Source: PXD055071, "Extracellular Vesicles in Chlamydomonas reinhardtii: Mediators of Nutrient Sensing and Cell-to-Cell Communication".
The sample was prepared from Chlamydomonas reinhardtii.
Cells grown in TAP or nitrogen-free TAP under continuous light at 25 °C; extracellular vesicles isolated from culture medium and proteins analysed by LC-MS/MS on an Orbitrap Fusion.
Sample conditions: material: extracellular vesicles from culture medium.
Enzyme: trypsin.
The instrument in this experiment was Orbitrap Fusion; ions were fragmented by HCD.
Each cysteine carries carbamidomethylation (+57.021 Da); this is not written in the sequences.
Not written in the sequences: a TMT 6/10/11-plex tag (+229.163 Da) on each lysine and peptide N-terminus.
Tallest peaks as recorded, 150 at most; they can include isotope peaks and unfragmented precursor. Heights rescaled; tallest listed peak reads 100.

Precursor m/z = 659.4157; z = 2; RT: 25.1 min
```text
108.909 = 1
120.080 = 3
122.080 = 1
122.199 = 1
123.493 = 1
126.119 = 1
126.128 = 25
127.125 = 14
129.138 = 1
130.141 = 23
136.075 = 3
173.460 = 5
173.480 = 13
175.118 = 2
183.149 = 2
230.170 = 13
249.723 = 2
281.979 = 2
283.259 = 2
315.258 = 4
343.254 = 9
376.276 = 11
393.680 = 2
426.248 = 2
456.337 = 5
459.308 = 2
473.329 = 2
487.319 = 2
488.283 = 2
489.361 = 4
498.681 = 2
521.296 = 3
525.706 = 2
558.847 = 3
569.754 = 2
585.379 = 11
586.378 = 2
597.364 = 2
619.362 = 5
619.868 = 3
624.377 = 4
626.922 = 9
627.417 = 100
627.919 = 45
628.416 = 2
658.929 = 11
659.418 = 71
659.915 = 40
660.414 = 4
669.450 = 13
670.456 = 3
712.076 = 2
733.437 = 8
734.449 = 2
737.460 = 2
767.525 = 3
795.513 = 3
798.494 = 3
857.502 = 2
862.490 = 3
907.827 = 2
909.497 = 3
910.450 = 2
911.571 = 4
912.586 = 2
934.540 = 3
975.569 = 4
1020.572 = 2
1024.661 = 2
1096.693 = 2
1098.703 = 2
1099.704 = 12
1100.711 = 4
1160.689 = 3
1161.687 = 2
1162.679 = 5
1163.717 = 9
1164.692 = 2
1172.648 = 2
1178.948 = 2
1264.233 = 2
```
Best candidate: LLEPIM(ox)K
Reliability: 0.95
Lower-ranked matches: n/a
Elemental formula: C55[13C]8H110N10[15N]2O15S; Cleavages seen: 5 of 6; From protein: Elongation factor G, chloroplastic (CHLRE_02g076250v5, A0A2K3E076); Position in protein: 679-685; Organism: Chlamydomonas reinhardtii
Fragment ions: 126.119 -> reporter, 126.128 -> reporter, 127.125 -> reporter, 129.138 -> reporter, 130.141 -> reporter, 230.170 -> cleaved tag, 315.258 -> a(1), 343.254 -> b(1), 376.276 -> y(1), 456.337 -> b(2), 459.308 -> y(2)-CH4SO, 488.283 -> y(6)²⁺, 585.379 -> b(3), 586.378 -> b(3) iso1, 619.362 -> y(3)-NH3, 627.417 -> precursor-CH4SO²⁺, 627.919 -> precursor-CH4SO²⁺ iso1, 628.416 -> precursor-CH4SO²⁺ iso2, 669.450 -> y(4)-CH4SO, 670.456 -> y(4)-CH4SO iso1, 733.437 -> y(4), 767.525 -> a(5), 795.513 -> b(5), 798.494 -> y(5)-CH4SO, 862.490 -> y(5), 911.571 -> y(6)-CH4SO, 975.569 -> y(6)